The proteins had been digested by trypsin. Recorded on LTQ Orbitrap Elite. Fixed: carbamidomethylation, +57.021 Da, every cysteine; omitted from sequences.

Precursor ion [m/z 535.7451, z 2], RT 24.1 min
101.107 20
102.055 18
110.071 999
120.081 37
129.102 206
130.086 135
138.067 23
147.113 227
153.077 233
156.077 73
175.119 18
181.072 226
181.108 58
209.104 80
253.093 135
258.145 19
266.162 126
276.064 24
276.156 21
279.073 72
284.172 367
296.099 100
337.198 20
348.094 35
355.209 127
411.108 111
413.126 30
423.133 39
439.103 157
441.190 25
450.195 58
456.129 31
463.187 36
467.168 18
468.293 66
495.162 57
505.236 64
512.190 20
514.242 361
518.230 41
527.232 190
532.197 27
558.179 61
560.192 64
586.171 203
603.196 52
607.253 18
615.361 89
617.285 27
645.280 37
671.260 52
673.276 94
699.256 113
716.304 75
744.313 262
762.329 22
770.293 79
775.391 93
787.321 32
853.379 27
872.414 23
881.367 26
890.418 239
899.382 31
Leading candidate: (+43.01)-HDCFLAHK
ID confidence: 90%
Monoisotopic mass: 1069.4763 Da
Error: -0.7 ppm
Intensity explained: 60%
Backbone bonds with an ion: 7 of 7
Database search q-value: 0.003
Neutral mass: 1069.476 Da
Matched peaks: 147.113: y1 +K; 284.172: y2 +H; 355.209: y3 +A; 468.293: y4 +L; 615.361: y5 +F; 775.391: y6 +C; 890.418: y7 +D; 181.072: b1 +(+43.01)-H; 296.099: b2 +D; 456.129: b3 +C; 603.196: b4 +F; 787.321: b6 +LA; 129.102: y1-H2O; 130.086: y1-NH3; 266.162: y2-H2O; 337.198: y3-H2O; 872.414: y7-H2O; 153.077: a1; 527.232: precursor-NH3++; 181.108: AH-CO internal; 209.104: AH internal; 276.064: DC internal; 423.133: DCF internal; 101.107: Imm-K; 110.071: Imm-H; 120.081: Imm-F